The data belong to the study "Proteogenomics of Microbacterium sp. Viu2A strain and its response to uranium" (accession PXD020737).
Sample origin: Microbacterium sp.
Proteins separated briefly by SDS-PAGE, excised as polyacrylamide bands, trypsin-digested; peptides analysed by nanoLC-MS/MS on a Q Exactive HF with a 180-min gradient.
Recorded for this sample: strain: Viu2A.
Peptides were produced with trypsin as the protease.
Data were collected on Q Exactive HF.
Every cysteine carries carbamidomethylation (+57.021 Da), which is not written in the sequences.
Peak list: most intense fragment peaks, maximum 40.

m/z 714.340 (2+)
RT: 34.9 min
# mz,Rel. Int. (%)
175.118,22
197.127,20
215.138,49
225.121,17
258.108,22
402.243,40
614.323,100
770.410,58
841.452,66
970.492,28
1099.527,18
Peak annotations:
175.118: y1 +R
402.243: y4 +GAV
614.323: y6 +PD
770.410: y8 +GV
841.452: y9 +A
970.492: y10 +E
1099.527: y11 +E
197.127: VP internal
258.108: QE internal
Likeliest peptide: EAQEEAGVPDGAVR (99%)
PTMs: none
Chemical formula: C58H94N18O24
Intensity explained: 85%
Bonds covered: 7 of 13
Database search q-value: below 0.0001
Precursor neutral mass: 1426.665 Da
Order taken from the database: E1-Q3, G7-V8, P9-D10, G11-V13